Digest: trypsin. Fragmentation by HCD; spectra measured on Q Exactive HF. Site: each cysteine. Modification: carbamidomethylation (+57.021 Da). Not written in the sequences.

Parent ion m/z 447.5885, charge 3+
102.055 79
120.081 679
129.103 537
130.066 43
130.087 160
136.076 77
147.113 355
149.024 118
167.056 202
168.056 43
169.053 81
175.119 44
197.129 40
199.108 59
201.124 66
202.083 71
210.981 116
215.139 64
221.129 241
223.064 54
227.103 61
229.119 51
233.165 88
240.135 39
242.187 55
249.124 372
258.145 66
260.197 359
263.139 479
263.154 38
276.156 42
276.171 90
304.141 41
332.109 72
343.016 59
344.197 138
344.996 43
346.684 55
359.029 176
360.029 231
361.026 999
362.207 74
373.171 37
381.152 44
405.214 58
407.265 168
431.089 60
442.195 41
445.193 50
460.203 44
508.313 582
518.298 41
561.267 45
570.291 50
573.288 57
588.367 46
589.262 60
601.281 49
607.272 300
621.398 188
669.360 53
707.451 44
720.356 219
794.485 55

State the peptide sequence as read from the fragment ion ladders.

The precursor appears at m/z 447.5885 with charge 3+; its neutral mass is 1339.744 Da.

Beginning at water plus a proton (19.018), read the y ions from the C-terminus:
y1 147.113: +128.095 = K
y2 260.197: +113.084 = L/I
y3 407.265: +147.068 = F
y4 508.313: +101.048 = T
y5 621.398: +113.085 = L/I
Gap from the last y ion to MH+: 719.35 = residues not identified by this step

b ladder, read from the N-terminal end, beginning with a proton (1.007):
b2 276.171: +275.164 = possibly F + K
b3 405.214: +129.043 = E
b5 607.272: +202.058 = possibly A + M, or D + S
b6 720.356: +113.084 = L/I

Partial sequence: (275.164 Da)E(202.058 Da)LLTFLK. L is written for L/I.

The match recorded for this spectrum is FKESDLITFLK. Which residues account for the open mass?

FK accounts for the 275.164 gap (calc. 275.163).
SD accounts for the 202.058 gap (calc. 202.059).
Whole peptide: calculated 1339.739 Da, measured 1339.744.

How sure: 99%
Peak labels: immonium E 102.055, immonium F 120.081, y1-H2O 129.103, y1-NH3 130.087, y1 147.113, y2-H2O 242.187, y2 260.197, b2 276.171, b5^2+ 304.141, int ESD 332.109, int ITF-H2O 344.197, int ITF 362.207, b3 405.214, y3 407.265, int ESDL 445.193, int KESD 460.203, y4 508.313, b5-H2O 589.262, b5 607.272, y5 621.398, b6 720.356